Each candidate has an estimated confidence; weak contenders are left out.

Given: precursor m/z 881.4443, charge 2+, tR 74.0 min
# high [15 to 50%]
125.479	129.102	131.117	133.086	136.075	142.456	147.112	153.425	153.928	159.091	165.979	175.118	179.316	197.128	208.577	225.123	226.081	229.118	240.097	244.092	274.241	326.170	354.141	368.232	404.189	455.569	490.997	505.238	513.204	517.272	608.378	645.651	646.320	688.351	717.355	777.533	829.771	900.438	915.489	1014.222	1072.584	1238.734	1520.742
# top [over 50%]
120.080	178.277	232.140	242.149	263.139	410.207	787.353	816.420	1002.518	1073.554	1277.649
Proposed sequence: no reliable match

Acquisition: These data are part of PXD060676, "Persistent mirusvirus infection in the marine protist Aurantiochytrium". The study asks whether two mirusvirus-like genomic elements in the marine protist Aurantiochytrium limacinum, an episome (AurliV-1) and a chromosomal integrant (AurliV-2), are expressed and produce virions. Proteomes of cells grown in standard medium and under starvation were compared by label-free DDA and DIA LC-MS/MS to detect and quantify viral proteins. Experimental condition: organism: Aurantiochytrium limacinum; strain: ATCC MYA-1381. The proteins had been digested by trypsin. For these measurements the instrument was Orbitrap Fusion Lumos and fragmentation was done by HCD.